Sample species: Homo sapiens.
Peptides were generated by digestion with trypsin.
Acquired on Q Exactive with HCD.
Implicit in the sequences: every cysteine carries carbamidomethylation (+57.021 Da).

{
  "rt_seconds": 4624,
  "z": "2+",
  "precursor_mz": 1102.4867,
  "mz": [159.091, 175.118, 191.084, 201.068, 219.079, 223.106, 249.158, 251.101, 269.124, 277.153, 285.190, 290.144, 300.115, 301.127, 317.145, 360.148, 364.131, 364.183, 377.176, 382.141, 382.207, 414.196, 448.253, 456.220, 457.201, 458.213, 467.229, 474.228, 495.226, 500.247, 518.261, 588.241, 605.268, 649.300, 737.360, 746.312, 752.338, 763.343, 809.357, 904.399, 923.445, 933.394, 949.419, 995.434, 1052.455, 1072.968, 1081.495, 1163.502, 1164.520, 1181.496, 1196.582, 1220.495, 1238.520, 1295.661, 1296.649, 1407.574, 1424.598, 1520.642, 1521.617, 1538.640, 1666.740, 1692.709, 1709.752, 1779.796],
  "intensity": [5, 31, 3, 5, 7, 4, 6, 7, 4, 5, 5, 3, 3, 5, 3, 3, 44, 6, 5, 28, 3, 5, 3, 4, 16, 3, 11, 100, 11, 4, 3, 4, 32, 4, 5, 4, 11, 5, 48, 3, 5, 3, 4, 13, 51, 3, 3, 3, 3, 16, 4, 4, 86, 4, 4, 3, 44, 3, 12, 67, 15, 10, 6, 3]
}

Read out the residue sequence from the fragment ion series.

Precursor m/z = 1102.4867, charge = 2+, neutral mass = 2202.959 Da.

y series, C-terminal end first, starting from the mass of water plus a proton (19.018):
y1 175.118: +156.100 = R
y2 290.144: +115.026 = D
y3 377.176: +87.032 = S
y4 474.228: +97.052 = P
y5 605.268: +131.040 = M
y6 752.338: +147.070 = F
y7 809.357: +57.019 = G
y8 995.434: +186.077 = W
y9 1052.455: +57.021 = G
y10 1181.496: +129.041 = E
y11 1238.520: +57.024 = G
y12 1424.598: +186.078 = W
y13 1538.640: +114.042 = N
y14 1709.752: +171.112 = K(+43.01)
The last y ion falls 494.21 short of MH+, which corresponds to a gap, left open

From the N-terminus, the b series, with one proton (1.007) as its origin:
b2 219.079: +218.072 = perhaps A + M(+15.99), or M + S (order unknown)
b3 382.141: +163.062 = Y
b4 495.226: +113.085 = L/I

Reading, N- to C-terminus: [218.072 Da]YLK(carb)NWGEGWGFMPSDR (unresolved stretches are given as masses). Each L may be isoleucine.

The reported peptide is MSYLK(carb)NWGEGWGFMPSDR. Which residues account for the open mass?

218.072: MS, 218.073 by calculation
Peptide mass: 2202.962 Da (calculated).

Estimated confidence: good
Marked peaks: 159.091 imm(W), 175.118 y1, 191.084 a2, 201.068 b2-H2O, 219.079 b2, 223.106 internal SY-CO, 249.158 internal YL-CO, 251.101 internal SY, 277.153 internal YL, 285.190 internal LK(carb), 290.144 y2, 300.115 internal PSD, 301.127 internal NW, 360.148 y3-NH3, 364.131 b3-H2O, 364.183 internal SYL, 377.176 y3, 382.141 b3, 448.253 internal YLK(carb), 456.220 y4-H2O, 457.201 y4-NH3, 467.229 a4, 474.228 y4, 495.226 b4, 588.241 y5-NH3, 605.268 y5, 649.300 b5-NH3, 752.338 y6, 763.343 b6-NH3, 809.357 y7, 949.419 b7-NH3, 995.434 y8, 1052.455 y9, 1181.496 y10, 1238.520 y11, 1407.574 y12-NH3, 1424.598 y12, 1520.642 y13-H2O, 1521.617 y13-NH3, 1538.640 y13, 1692.709 y14-NH3, 1709.752 y14